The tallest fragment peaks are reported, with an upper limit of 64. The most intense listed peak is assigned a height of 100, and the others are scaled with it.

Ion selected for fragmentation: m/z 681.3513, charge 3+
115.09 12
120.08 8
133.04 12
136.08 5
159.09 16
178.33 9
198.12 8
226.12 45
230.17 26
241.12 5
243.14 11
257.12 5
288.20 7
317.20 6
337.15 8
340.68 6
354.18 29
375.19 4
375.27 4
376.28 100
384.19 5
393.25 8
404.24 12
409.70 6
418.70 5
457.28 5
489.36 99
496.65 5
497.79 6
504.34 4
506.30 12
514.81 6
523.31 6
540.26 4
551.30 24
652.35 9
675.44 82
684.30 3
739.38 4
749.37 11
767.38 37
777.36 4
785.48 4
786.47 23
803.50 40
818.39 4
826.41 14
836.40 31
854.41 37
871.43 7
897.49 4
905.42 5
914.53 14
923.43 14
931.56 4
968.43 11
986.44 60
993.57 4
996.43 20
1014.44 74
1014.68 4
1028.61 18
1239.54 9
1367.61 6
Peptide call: (tmt)-SSFESSC(cam)PQQWIK(tmt)
Est. probability: 0.99
Calculated mass: 2041.0345 Da; Mass error: -1.2 ppm; Explained intensity: 83%; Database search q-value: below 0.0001; Source protein: Cytochrome c oxidase assembly factor 6 homolog (COA6, Q5JTJ3); Protein's organism: Homo sapiens; Precursor neutral mass: 2041.032 Da
Fragment matches: 376.28 y1, 489.36 y2, 675.44 y3, 803.50 y4, 931.56 y5, 1028.61 y6, 514.81 y6++, 317.20 b1, 404.24 b2, 551.30 b3, 767.38 b5, 854.41 b6, 1014.44 b7, 1239.54 b9, 1367.61 b10, 785.48 y4-H2O, 786.47 y4-NH3, 914.53 y5-NH3, 506.30 y6-NH3++, 749.37 b5-H2O, 836.40 b6-H2O, 996.43 b7-H2O, 523.31 a3, 739.38 a5, 826.41 a6, 986.44 a7, 198.12 internal-PQ-CO, 226.12 internal-PQ, 257.12 internal-QQ, 354.18 internal-PQQ, 540.26 internal-PQQW, 120.08 imm F, 133.04 imm C(cam), 159.09 imm W, 230.17 tag ion

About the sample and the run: Organism: Homo sapiens. Experimental condition: material: cultured cells. The peptides result from digestion with trypsin. These are HCD spectra acquired on Orbitrap Fusion Lumos.